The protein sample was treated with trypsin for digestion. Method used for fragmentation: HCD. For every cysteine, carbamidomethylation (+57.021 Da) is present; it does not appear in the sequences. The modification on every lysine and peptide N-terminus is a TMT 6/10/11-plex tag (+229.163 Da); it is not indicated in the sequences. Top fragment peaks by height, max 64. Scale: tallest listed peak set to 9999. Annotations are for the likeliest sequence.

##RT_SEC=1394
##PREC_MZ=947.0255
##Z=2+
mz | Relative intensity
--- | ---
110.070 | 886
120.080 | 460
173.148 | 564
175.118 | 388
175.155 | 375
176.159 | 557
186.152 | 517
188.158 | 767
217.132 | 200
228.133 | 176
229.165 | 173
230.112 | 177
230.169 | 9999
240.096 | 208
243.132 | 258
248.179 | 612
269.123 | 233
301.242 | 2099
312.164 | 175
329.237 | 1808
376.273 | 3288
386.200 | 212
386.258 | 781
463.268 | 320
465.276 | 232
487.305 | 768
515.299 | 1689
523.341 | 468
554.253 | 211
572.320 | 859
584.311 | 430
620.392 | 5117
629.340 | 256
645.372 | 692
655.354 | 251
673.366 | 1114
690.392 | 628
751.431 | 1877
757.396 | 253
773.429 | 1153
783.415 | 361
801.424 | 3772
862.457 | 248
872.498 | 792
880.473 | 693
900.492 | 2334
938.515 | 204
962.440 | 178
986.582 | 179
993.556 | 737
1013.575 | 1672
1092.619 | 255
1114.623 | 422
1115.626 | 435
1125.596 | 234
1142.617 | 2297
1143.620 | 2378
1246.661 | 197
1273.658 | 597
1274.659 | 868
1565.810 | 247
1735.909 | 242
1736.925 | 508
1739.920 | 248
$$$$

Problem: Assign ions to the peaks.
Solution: 376.273: y1, 523.341: y2, 620.392: y3, 751.431: y4, 880.473: y5, 993.556: y6, 1092.619: y7, 329.237: b1, 386.258: b2, 515.299: b3, 572.320: b4, 673.366: b5, 801.424: b6, 900.492: b7, 1013.575: b8, 1142.617: b9, 1273.658: b10, 862.457: y5-H2O, 655.354: b5-H2O, 783.415: b6-H2O, 1125.596: b9-NH3, 301.242: a1, 487.305: a3, 645.372: a5, 773.429: a6, 872.498: a7, 1114.623: a9, 938.515: p-NH3++, 228.133: internal QV, 230.112: internal TQ, 243.132: internal LE, 386.200: internal GTQV, 120.080: imm(F), 230.169: cleaved tag, 1115.626: a9 iso1, 1143.620: b9 iso1, 1274.659: b10 iso1

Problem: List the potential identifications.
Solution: VGEGTQVLEMPFK (99%)

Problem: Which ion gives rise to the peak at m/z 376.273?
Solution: The ion observed at m/z 376.273 is y1. It represents the last residue (K), charge 1+.

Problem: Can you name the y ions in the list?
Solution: y1, y2, y3, y4, y5, y6 and y7.

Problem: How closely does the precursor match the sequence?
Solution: The theoretical m/z is 947.0314, which gives an error of -6.3 ppm.

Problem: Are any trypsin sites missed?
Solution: None.